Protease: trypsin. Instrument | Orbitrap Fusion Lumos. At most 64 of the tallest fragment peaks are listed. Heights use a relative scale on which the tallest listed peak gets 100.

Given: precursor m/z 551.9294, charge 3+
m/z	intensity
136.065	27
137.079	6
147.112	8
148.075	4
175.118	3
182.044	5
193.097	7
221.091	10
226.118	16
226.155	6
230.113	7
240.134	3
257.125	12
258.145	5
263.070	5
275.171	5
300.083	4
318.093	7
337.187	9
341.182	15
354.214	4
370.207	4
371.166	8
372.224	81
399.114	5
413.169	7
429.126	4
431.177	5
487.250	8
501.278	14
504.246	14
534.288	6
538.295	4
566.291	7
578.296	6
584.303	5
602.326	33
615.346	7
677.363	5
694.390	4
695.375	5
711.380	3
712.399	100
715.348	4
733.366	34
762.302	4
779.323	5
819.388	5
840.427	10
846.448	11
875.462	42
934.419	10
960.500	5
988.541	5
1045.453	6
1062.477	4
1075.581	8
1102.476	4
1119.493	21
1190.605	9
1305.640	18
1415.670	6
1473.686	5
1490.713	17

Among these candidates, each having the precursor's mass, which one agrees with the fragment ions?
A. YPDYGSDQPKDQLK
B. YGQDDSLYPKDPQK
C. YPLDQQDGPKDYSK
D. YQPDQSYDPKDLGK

Answer: B
A count of matched b and y ions gives 2 for A, 15 for B, 2 for C and 2 for D.

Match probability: 0.99
Matched peaks: 147.11 -> y1, 193.10 -> a2, 221.09 -> b2, 226.12 -> internal-PQ, 226.16 -> internal-PK, 258.15 -> y2-17, 275.17 -> y2, 300.08 -> internal-DDS-18, 318.09 -> internal-DDS, 341.18 -> internal-PKD, 354.21 -> y3-18, 372.22 -> y3, 431.18 -> internal-DDSL, 487.25 -> y4, 504.25 -> internal-YPKD, 538.30 -> y9^2+, 566.29 -> internal-PKDPQ, 615.35 -> y5, 694.39 -> y6-18, 695.38 -> y6-17, 712.40 -> y6, 762.30 -> b7-17, 779.32 -> b7, 875.46 -> y7, 988.54 -> y8, 1075.58 -> y9, 1190.61 -> y10, 1305.64 -> y11, 1415.67 -> y12-18, 1473.69 -> y13-17, 1490.71 -> y13